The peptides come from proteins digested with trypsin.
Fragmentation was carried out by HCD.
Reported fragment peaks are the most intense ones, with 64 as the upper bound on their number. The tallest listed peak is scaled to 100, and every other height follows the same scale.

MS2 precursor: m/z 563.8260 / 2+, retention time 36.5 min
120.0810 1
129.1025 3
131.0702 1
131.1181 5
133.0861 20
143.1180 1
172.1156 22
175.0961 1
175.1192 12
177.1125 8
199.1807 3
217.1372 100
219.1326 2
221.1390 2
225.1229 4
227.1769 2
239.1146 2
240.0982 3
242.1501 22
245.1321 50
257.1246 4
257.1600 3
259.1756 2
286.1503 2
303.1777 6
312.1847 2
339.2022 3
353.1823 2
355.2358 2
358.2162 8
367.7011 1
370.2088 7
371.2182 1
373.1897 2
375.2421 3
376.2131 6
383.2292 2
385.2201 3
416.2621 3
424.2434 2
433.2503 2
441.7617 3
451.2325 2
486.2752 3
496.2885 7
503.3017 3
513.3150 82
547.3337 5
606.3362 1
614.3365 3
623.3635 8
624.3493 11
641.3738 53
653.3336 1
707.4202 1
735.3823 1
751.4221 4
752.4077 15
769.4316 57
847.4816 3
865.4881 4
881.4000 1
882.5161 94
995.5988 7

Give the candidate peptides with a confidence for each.
- MILQQPLQR [very high, 99%]

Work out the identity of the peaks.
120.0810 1 ?
129.1025 3 ?
131.0702 1 ?
131.1181 5 ?
133.0861 20 ?
143.1180 1 ?
172.1156 22 ?
175.0961 1 ?
175.1192 12 y1
177.1125 8 ?
199.1807 3 int(IL-CO)
217.1372 100 a2
219.1326 2 ?
221.1390 2 ?
225.1229 4 ?
227.1769 2 int(IL)
239.1146 2 ?
240.0982 3 ?
242.1501 22 int(LQ)
245.1321 50 b2
257.1246 4 int(QQ)
257.1600 3 y4(2+)
259.1756 2 ?
286.1503 2 y2-NH3
303.1777 6 y2
312.1847 2 ?
339.2022 3 int(QPL)
353.1823 2 ?
355.2358 2 int(ILQ)
358.2162 8 b3
367.7011 1 ?
370.2088 7 int(LQQ)
371.2182 1 ?
373.1897 2 ?
375.2421 3 ?
376.2131 6 ?
383.2292 2 ?
385.2201 3 y6(2+)
416.2621 3 y3
424.2434 2 ?
433.2503 2 y7-NH3(2+)
441.7617 3 y7(2+)
451.2325 2 ?
486.2752 3 b4
496.2885 7 y4-NH3
503.3017 3 ?
513.3150 82 y4
547.3337 5 ?
606.3362 1 ?
614.3365 3 b5
623.3635 8 ?
624.3493 11 y5-NH3
641.3738 53 y5
653.3336 1 ?
707.4202 1 ?
735.3823 1 ?
751.4221 4 ?
752.4077 15 y6-NH3
769.4316 57 y6
847.4816 3 ?
865.4881 4 y7-NH3
881.4000 1 ?
882.5161 94 y7
995.5988 7 y8